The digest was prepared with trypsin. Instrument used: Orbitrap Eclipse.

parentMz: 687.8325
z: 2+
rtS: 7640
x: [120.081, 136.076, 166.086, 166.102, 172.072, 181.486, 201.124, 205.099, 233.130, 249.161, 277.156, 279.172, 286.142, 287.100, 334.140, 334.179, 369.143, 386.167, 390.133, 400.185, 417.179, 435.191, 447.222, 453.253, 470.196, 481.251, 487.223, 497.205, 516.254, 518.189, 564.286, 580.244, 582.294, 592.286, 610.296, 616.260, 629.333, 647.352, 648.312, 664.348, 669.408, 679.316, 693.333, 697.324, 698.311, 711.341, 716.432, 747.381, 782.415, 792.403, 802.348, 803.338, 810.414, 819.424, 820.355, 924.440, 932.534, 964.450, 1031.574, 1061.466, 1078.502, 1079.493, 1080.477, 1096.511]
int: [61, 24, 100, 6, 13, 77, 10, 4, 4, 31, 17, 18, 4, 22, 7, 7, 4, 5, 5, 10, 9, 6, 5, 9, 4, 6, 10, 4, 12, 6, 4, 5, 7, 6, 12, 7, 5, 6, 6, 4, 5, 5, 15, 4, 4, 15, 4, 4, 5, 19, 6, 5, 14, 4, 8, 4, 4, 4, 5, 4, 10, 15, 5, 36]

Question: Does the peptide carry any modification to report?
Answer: No, none.

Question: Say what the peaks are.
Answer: Imm-F = 120.08 | Imm-Y = 136.08 | y1 = 166.09 | internal NG = 172.07 | internal TV = 201.12 | internal GF = 205.10 | a2 = 249.16 | b2 = 277.16 | y2 = 279.17 | internal GDI = 286.14 | internal NGD = 287.10 | internal GFE = 334.14 | b3 = 334.18 | internal NGDI = 400.19 | internal GFET = 435.19 | a4 = 453.25 | b4 = 481.25 | a5 = 582.29 | b5-H2O = 592.29 | b5 = 610.30 | y6 = 664.35 | p-NH3 2+ = 679.32 | b6-H2O = 693.33 | b6 = 711.34 | y7-H2O = 747.38 | a7 = 782.42 | b7-H2O = 792.40 | b7 = 810.41 | b8 = 924.44 | b9-NH3 = 964.45 | b10-H2O = 1078.50 | b10-NH3 = 1079.49 | b10 = 1096.51

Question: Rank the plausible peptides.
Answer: YIGFETVNGDIF
Match probability: 99%

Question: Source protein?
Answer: Leucine--tRNA ligase, cytoplasmic (LARS1, Q9P2J5), residues 313 to 324.

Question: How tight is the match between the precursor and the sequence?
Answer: The m/z calculates to 687.8324, so the error is +0.1 ppm.